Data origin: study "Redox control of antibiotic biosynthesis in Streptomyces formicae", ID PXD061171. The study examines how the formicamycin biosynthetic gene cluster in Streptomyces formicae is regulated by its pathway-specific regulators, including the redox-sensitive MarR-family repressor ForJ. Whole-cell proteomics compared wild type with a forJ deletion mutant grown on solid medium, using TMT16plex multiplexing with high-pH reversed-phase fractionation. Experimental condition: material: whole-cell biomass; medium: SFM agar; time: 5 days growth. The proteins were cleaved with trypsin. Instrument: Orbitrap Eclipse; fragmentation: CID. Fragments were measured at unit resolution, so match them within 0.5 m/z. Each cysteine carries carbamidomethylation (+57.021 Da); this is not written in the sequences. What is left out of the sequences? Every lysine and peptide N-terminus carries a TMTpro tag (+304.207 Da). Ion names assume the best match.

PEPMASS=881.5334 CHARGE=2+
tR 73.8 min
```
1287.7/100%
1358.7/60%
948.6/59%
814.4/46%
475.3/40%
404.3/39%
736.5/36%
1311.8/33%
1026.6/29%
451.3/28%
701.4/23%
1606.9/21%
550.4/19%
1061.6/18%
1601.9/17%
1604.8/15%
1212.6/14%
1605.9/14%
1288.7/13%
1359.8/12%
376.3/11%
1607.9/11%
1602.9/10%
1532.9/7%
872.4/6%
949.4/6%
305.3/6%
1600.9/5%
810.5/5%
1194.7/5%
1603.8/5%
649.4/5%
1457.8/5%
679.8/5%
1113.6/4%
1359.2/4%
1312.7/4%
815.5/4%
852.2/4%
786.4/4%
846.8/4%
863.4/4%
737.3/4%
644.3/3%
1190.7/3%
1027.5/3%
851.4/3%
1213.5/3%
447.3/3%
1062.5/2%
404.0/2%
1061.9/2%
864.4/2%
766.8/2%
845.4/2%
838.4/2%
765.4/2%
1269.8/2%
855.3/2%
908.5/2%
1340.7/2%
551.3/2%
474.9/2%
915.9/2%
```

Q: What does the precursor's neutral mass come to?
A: 1761.052 Da, found by subtracting 1.00728 from the m/z and multiplying the difference by 2.

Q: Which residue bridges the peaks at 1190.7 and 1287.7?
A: A residue mass of 97.1, that of proline (P), matches the observed gap of 97.0.

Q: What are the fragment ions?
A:
m/z 451.3: y1
m/z 550.4: y2
m/z 649.4: y3
m/z 736.5: y4
m/z 851.4: y5
m/z 948.6: y6
m/z 1061.6: y7
m/z 1190.7: y8
m/z 1287.7: y9
m/z 644.3: y9^2
m/z 1358.7: y10
m/z 679.8: y10^2
m/z 404.3: b1
m/z 475.3: b2
m/z 701.4: b4
m/z 814.4: b5
m/z 1026.6: b7
m/z 1113.6: b8
m/z 1212.6: b9
m/z 1311.8: b10
m/z 1269.8: y9-18
m/z 1340.7: y10-18
m/z 1194.7: b9-18
m/z 376.3: a1
m/z 447.3: a2
m/z 786.4: a5
m/z 872.4: precursor-18^2
m/z 551.3: y2 iso1
m/z 737.3: y4 iso1
m/z 815.5: b5 iso1
m/z 949.4: y6 iso1
m/z 1027.5: b7 iso1
m/z 1213.5: b9 iso1
m/z 1288.7: y9 iso1
m/z 1312.7: b10 iso1

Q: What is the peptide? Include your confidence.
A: {"VAPELPDSVVK": "99%"}

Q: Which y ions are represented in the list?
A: y1, y2, y3, y4, y5, y6, y7, y8, y9 and y10.

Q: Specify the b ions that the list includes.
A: b1, b2, b4, b5, b7, b8, b9 and b10.

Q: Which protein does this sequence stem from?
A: Indole-3-glycerol phosphate synthase (trpC, A0A291Q6C1), residues 203 to 213.

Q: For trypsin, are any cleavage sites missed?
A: None present.